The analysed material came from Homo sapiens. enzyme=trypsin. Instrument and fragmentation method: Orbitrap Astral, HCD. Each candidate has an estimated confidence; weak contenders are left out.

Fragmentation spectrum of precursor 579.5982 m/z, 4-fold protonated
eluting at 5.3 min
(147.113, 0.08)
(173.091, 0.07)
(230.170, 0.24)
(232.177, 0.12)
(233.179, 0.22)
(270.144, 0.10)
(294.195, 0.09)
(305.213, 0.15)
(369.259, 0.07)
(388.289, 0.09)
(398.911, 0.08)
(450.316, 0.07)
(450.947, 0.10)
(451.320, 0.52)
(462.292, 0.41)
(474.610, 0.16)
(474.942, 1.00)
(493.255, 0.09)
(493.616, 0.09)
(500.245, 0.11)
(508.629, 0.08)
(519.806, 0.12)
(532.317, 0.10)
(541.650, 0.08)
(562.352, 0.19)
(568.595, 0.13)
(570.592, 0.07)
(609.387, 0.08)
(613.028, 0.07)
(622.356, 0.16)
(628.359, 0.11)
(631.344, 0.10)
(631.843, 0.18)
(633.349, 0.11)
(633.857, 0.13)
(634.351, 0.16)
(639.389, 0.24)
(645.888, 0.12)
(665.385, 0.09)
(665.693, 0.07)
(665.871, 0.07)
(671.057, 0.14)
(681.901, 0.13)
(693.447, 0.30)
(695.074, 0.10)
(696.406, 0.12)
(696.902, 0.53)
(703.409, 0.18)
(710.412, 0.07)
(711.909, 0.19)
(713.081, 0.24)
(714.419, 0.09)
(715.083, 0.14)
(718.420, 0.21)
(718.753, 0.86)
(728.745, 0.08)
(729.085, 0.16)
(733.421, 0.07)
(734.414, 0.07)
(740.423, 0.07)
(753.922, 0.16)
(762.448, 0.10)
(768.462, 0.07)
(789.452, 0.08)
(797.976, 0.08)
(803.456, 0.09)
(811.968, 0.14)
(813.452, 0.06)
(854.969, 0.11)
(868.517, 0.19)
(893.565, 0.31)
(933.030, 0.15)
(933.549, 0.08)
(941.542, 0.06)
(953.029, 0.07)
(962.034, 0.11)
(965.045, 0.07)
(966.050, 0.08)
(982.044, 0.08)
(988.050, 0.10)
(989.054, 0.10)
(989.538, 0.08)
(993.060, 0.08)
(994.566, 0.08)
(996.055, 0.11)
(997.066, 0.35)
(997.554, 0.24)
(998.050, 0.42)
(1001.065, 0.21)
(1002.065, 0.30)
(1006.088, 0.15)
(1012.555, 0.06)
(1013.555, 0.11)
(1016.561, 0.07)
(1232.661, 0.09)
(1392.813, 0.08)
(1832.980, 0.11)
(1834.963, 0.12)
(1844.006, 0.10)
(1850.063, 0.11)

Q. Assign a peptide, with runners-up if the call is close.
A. [+304.2071]-K[+304.2071]AN[+0.9840]DRLDTVLEK[+304.2071] - very strong

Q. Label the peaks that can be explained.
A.
* 451.320 = y1
* 693.447 = y3
* 893.565 = y5
* 639.389 = y8^2
* 1392.813 = y9
* 696.902 = y9^2
* 369.259 = b1^2
* 462.292 = b3^2
* 519.806 = b4^2
* 398.911 = b5^3
* 711.909 = b7^2
* 474.942 = b7^3
* 762.448 = b8^2
* 508.629 = b8^3
* 811.968 = b9^2
* 541.650 = b9^3
* 868.517 = b10^2
* 933.030 = b11^2
* 622.356 = b11^3
* 562.352 = y2-H2O
* 645.888 = b6-NH3^2
* 703.409 = b7-NH3^2
* 753.922 = b8-NH3^2
* 803.456 = b9-NH3^2
* 500.245 = internal N[+0.9840]DRL
* 305.213 = cleaved tag

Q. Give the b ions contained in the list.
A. b1, b3, b4, b5, b7, b8, b9, b10 and b11.

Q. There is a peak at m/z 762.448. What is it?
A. m/z 762.448 is assigned as b8^2, that is, the first 8 residues (KANDRLDT), charge 2+.